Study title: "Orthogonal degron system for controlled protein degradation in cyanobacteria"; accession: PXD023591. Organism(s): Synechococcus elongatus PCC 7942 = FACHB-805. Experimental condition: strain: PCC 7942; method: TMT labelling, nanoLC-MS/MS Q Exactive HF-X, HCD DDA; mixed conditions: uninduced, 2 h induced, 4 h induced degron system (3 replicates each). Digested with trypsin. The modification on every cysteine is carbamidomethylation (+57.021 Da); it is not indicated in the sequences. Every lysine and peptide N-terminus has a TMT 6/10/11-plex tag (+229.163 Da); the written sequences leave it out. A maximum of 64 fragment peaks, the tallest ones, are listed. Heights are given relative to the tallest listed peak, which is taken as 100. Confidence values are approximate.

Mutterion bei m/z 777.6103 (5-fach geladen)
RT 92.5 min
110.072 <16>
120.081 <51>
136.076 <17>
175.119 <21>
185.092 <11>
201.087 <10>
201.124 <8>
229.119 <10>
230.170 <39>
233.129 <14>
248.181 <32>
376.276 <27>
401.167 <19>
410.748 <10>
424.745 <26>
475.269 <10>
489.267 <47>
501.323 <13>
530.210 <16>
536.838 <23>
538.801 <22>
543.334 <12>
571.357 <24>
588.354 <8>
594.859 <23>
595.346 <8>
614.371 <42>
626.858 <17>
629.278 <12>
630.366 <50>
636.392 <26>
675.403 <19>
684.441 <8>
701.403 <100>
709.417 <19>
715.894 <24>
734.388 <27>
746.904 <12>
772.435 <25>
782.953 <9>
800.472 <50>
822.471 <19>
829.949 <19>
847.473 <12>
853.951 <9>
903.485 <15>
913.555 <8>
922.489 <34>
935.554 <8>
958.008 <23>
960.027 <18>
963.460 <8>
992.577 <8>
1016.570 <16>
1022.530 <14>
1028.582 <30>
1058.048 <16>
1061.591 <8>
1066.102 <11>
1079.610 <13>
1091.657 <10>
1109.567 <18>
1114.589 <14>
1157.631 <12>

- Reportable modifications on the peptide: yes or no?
  No.

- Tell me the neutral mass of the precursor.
  From (m/z − 1.00728) × 5 we get 3883.015 Da.

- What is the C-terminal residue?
  Lysine, i.e. K.

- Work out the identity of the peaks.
  376.28,y1 +K
536.84,y7²⁺
715.89,y10²⁺ +NED
772.44,y11²⁺ +I
829.95,y12²⁺ +D
922.49,y14²⁺ +GQ
958.01,y15²⁺ +A
1022.53,y16²⁺ +E
1058.05,y17²⁺ +A
1114.59,y18²⁺ +L
501.32,b3 +VTA
630.37,b4 +E
701.40,b5 +A
800.47,b6 +V
913.56,b7 +L
1028.58,b8 +D
401.17,int DPST
530.21,int PSTDE
629.28,int PSTDEV
230.17,whole tag

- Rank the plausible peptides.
  * VTAEAVLDPSTDEVLAEAGQDINEDLANRIEK | 99%